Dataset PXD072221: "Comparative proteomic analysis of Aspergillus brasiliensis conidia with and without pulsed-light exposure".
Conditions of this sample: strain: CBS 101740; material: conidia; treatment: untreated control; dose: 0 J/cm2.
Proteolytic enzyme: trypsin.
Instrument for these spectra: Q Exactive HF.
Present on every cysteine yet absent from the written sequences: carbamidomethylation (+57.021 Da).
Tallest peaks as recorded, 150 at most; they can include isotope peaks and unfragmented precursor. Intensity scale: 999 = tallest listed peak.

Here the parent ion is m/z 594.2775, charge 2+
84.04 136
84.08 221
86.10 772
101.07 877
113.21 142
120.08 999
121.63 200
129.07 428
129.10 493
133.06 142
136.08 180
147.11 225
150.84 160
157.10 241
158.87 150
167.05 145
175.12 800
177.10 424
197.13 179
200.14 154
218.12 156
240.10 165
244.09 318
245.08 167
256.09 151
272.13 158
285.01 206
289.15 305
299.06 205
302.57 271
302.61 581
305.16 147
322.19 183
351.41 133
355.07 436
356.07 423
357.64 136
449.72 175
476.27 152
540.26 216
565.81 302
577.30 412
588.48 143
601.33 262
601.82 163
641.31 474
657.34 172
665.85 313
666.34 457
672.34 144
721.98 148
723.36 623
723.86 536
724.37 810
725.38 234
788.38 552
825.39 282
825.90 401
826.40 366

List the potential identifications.
VGDQFTAM[Oxidation]FR [99%]

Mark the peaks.
imm(Q-NH3) 84.04 | imm(Q) 101.07 | imm(F) 120.08 | a2 129.10 | b2 157.10 | y1 175.12 | b3 272.13 | y2-NH3 305.16 | y2 322.19 | y7-H2O 2+ 449.72 | y4 540.26 | y5-CH4SO 577.30 | y5 641.31 | y6 788.38